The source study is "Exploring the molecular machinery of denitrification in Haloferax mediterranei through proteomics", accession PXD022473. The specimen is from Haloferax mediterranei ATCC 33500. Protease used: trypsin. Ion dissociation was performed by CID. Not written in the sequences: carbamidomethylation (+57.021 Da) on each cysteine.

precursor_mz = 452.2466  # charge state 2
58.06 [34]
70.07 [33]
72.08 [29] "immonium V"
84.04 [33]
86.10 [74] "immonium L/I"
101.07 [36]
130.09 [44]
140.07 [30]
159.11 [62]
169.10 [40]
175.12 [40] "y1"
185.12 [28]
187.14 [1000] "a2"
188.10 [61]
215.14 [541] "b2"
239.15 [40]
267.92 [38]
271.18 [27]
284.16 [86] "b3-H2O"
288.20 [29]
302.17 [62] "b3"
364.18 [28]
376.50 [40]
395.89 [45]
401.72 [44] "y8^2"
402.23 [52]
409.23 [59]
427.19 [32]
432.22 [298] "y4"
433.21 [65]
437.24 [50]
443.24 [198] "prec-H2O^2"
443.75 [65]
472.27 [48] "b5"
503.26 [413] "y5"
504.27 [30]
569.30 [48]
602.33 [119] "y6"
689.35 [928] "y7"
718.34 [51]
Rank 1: TLSVAGAER (confidence 99%)
Modifications: none; Formula: C37H66N12O14; Calculated mass: 902.4821 Da; Precursor mass error: -3.9 ppm; Intensity explained: 78%; Bond coverage: 6 of 8; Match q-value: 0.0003; Protein match: Lipoprotein (HFX_1766, I3R5G1); Location: 63-71; Precursor neutral mass: 902.479 Da